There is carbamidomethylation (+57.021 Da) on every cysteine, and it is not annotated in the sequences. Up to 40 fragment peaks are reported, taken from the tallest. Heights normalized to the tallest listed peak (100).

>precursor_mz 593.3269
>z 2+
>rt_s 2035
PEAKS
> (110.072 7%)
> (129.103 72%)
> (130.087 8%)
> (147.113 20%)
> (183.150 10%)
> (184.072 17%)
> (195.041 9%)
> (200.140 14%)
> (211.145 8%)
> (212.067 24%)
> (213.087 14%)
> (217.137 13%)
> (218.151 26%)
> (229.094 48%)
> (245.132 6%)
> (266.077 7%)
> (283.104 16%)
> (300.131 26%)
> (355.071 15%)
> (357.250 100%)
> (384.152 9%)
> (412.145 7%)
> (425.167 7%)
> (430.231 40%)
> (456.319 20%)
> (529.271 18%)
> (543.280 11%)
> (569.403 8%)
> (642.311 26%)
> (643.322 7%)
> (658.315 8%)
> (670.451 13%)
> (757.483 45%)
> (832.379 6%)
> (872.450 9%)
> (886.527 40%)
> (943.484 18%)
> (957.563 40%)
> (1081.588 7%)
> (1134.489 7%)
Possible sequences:
- NNAESTIVPIK - 99%
PTMs: none
Explained intensity: 63%
Species: Homo sapiens
Precursor neutral mass: 1184.639 Da
Peaks accounted for: 129.10 y1-H2O | 130.09 y1-NH3 | 147.11 y1 | 183.15 int. PI-CO | 211.15 int. PI | 212.07 b2-NH3 | 229.09 b2 | 283.10 b3-NH3 | 300.13 b3 | 357.25 y3 | 412.15 b4-NH3 | 456.32 y4 | 569.40 y5 | 670.45 y6 | 757.48 y7 | 886.53 y8 | 957.56 y9

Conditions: Source species: Homo sapiens. Dissociation method: HCD.